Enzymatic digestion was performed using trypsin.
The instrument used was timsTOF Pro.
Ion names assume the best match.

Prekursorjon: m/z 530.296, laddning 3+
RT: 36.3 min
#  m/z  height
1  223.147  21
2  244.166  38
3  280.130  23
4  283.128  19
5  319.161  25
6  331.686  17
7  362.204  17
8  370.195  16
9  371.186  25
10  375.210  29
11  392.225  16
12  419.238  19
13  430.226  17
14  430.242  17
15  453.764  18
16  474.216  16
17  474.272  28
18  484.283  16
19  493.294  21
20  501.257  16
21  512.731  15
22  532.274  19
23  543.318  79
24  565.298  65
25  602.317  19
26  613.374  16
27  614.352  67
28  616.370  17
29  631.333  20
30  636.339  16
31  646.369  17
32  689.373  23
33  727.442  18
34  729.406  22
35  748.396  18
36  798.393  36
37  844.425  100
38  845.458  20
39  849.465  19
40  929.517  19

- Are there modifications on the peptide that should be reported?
  Negative.

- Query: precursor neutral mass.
  Multiplying (m/z − 1.00728) by 3 gives a neutral mass of 1587.866 Da.

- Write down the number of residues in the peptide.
  Number of residues: 15.

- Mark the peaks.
    244.17 y2 +PK
  430.23 y4 +AD
  543.32 y5 +I
  614.35 y6 +A
  727.44 y7 +L
  646.37 y12²⁺
  748.40 b7
  280.13 b3-H2O
  844.43 b8-H2O
  419.24 internal APIH

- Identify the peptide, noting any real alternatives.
  EAPIHLSNLAIADPK
Match probability: 99%

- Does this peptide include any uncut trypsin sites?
  No, none.

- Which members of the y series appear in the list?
  y2, y4, y5, y6, y7 and y12.